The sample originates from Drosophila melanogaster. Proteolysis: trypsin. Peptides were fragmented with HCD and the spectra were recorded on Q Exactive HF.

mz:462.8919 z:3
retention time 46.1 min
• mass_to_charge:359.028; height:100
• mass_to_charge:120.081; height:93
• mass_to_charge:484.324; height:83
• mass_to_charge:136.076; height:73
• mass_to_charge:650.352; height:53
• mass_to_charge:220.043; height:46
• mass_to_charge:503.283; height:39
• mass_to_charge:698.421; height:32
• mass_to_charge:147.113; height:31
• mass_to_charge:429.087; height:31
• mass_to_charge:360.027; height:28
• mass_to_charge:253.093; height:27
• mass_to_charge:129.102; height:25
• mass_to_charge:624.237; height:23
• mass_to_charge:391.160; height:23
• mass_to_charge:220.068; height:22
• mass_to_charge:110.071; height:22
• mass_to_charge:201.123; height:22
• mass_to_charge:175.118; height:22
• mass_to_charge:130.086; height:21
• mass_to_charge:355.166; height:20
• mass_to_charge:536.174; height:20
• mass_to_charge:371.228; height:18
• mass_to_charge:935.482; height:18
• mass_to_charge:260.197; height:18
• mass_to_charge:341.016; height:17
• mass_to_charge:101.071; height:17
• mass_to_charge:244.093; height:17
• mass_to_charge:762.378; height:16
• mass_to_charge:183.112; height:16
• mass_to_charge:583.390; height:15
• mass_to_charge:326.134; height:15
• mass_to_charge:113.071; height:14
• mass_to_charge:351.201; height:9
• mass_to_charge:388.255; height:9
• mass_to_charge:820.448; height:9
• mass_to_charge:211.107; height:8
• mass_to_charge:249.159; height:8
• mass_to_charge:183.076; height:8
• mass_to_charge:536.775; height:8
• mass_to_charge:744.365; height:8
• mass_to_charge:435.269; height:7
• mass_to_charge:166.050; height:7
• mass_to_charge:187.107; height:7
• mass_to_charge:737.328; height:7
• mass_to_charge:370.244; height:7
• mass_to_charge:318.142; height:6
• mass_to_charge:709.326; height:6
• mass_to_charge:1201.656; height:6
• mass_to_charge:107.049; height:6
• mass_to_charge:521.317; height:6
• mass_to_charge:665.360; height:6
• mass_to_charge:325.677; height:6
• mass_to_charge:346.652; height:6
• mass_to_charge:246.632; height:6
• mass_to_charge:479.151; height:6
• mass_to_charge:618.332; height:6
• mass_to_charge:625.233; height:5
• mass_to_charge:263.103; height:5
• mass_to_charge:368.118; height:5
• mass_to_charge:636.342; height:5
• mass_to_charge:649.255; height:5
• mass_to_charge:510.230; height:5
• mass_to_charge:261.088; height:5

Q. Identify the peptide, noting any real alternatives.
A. AQDHDGIFDQLK, probability 99%

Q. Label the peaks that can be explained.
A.
immonium Q	101.071
immonium H	110.071
immonium F	120.081
y1-H2O+	129.102
y1-NH3+	130.086
y1+	147.113
b2-NH3+	183.076
y2+	260.197
y5++	325.677
int. DHD	368.118
y3-H2O+	370.244
y3-NH3+	371.228
y3+	388.255
int. FDQ	391.160
y4+	503.283
y9++	536.775
b6+	624.237
y5+	650.352
a7+	709.326
b7+	737.328
y7+	820.448
y8+	935.482

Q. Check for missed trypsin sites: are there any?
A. No, none.

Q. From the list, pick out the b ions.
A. b6 and b7.

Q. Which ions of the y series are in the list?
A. y1, y2, y3, y4, y5, y7, y8 and y9.